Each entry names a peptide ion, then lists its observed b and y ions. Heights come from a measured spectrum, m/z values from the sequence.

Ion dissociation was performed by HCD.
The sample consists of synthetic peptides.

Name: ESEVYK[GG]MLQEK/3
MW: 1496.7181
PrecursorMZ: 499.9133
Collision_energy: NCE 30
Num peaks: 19
147.1128 18 y(1)
217.0819 11 b(2)
259.1526 4 y(4)^2+
276.1554 22 y(2)
324.6729 2 y(5)^2+
346.1245 9 b(3)
404.2140 29 y(3)
445.1929 5 b(4)
445.7419 47 y(6)^2+
517.2980 83 y(4)
527.2735 53 y(7)^2+
576.8077 7 y(8)^2+
608.2562 2 b(5)
641.3290 1 y(9)^2+
648.3385 100 y(5)
684.8450 1 y(10)^2+
850.3941 2 b(6)
890.4764 13 y(6)
1053.5398 5 y(7)

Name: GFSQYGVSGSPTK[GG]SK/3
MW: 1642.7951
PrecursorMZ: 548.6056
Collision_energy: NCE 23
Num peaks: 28
205.0972 23 b(2)
234.1448 3 y(2)
292.1292 5 b(3)
337.6952 40 y(5)^2+
381.2112 6 y(6)^2+
409.7220 3 y(7)^2+
420.1878 2 b(4)
453.2380 13 y(8)^2+
476.2827 3 y(3)
502.7722 2 y(9)^2+
531.2829 11 y(10)^2+
577.3304 5 y(4)
583.2511 4 b(5)
612.8146 26 y(11)^2+
640.2725 2 b(6)
674.3832 47 y(5)
676.8439 10 y(12)^2+
720.3599 100 y(13)^2+
739.3409 4 b(7)
761.4152 5 y(6)
818.4366 13 y(7)
826.3730 2 b(8)
883.3945 3 b(9)
905.4687 19 y(8)
970.4265 3 b(10)
1004.5371 2 y(9)
1061.5586 5 y(10)
1224.6219 4 y(11)

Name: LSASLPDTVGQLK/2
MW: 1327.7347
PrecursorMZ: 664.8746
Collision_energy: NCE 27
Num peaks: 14
201.1234 7 b(2)
272.1605 2 b(3)
359.1925 11 b(4)
429.2400 8 y(8)^2+
445.2769 5 y(4)
472.2766 6 b(5)
485.7820 3 y(9)^2+
645.3930 4 y(6)
760.4199 3 y(7)
857.4727 100 y(8)
970.5568 8 y(9)
1057.5887 11 y(10)
1128.6259 8 y(11)
1215.6580 4 y(12)

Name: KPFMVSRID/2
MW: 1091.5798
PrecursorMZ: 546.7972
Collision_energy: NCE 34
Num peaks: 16
134.0448 11 y(1)
226.1550 37 b(2)
247.1288 5 y(2)
373.2234 8 b(3)
403.2299 4 y(3)
423.7364 12 b(7)^2+
434.2233 1 y(7)^2+
480.2784 4 b(8)^2+
482.7497 51 y(8)^2+
490.2620 20 y(4)
504.2639 5 b(4)
589.3304 36 y(5)
603.3323 3 b(5)
720.3709 68 y(6)
867.4393 68 y(7)
964.4921 100 y(8)

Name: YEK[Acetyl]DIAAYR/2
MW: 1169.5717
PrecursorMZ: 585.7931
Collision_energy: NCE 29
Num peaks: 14
175.1190 9 y(1)
293.1132 28 b(2)
338.1823 11 y(2)
409.2194 23 y(3)
439.7402 26 y(7)^2+
463.2187 22 b(3)
480.2565 53 y(4)
504.2614 7 y(8)^2+
578.2457 13 b(4)
593.3406 44 y(5)
691.3297 3 b(5)
708.3675 83 y(6)
878.4730 100 y(7)
1007.5156 21 y(8)

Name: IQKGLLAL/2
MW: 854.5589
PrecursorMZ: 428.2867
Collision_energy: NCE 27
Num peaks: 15
132.1019 100 y(1)
203.1390 90 y(2)
242.1499 39 b(2)
316.2231 5 y(3)
327.2209 9 b(6)^2+
362.7394 20 b(7)^2+
370.2449 7 b(3)
371.7447 5 y(7)^2+
427.2664 7 b(4)
486.3286 2 y(5)
540.3504 32 b(5)
614.4236 99 y(6)
653.4344 58 b(6)
724.4716 78 b(7)
742.4822 69 y(7)